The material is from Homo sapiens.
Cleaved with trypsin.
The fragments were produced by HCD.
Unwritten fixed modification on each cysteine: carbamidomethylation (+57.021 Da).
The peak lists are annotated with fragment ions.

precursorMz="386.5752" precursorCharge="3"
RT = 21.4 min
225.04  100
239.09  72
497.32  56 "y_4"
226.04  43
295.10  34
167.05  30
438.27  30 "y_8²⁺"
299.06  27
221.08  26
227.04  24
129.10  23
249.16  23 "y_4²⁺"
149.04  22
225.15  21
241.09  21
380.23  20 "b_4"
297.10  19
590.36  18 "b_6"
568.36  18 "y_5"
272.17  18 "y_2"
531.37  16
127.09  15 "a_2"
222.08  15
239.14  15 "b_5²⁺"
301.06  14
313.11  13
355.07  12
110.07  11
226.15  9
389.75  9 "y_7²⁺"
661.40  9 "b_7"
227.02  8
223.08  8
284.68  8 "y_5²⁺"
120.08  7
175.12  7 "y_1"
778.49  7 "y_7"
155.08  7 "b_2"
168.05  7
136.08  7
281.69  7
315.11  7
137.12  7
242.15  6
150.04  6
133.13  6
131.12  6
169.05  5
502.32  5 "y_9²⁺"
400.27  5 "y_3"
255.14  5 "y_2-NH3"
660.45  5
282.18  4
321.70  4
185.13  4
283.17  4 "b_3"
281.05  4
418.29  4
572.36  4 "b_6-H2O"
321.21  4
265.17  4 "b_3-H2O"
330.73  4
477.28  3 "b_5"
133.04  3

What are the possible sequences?
GPKPPIAPKPR
Confidence in the match: 0.99

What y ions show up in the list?
y1, y2, y3, y4, y5, y7, y8 and y9.

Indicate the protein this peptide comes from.
FYVE, RhoGEF and PH domain-containing protein 5 (FGD5, Q6ZNL6), residues 4 to 14.

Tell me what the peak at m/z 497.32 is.
m/z 497.32 is labelled y_4, which refers to the last 4 residues (PKPR), charge 1+.

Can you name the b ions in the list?
b2, b3, b4, b5, b6 and b7.